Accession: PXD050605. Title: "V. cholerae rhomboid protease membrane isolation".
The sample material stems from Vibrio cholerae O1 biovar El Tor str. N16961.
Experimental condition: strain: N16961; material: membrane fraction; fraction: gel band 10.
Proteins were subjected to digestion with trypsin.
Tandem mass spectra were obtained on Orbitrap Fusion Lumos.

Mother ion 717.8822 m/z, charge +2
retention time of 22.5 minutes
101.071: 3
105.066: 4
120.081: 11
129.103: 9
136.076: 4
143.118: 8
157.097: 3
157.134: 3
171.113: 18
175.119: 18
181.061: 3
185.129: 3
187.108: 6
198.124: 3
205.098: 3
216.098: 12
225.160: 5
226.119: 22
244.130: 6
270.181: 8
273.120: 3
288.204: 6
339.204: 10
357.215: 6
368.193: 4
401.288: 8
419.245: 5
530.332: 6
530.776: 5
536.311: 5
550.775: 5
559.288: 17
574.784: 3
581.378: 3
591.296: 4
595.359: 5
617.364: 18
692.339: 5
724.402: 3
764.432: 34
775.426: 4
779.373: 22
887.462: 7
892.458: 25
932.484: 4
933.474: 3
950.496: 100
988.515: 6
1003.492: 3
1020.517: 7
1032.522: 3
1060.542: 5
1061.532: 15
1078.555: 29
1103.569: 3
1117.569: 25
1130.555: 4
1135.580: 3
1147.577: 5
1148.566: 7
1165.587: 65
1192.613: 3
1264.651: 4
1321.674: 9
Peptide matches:
1) LGVSQGEFSELLR, confident
Chemical formula: C63H103N17O21 | Calculated mass: 1433.7514 Da | Backbone bonds with an ion: 11 of 12 | Source protein: HTH cro/C1-type domain-containing protein (VC_A0271, Q9KMP9) | Organism: Vibrio cholerae | Observed mass: 1433.750 Da
Peak assignments: 101.071 Q immonium, 120.081 F immonium, 129.103 int. GV-CO, 143.118 a2, 157.097 int. GV, 171.113 b2, 175.119 y1, 187.108 int. VS, 216.098 int. SQ, 226.119 int. GVS-H2O, 244.130 int. GVS, 270.181 b3, 273.120 int. SQG, 288.204 y2, 339.204 b4-H2O, 357.215 b4, 401.288 y3, 530.332 y4, 530.776 y9-H2O^2+, 574.784 y10-NH3^2+, 617.364 y5, 764.432 y6, 932.484 y8-H2O, 933.474 y8-NH3, 950.496 y8, 1060.542 y9-H2O, 1061.532 y9-NH3, 1078.555 y9, 1148.566 y10-NH3, 1165.587 y10, 1264.651 y11, 1321.674 y12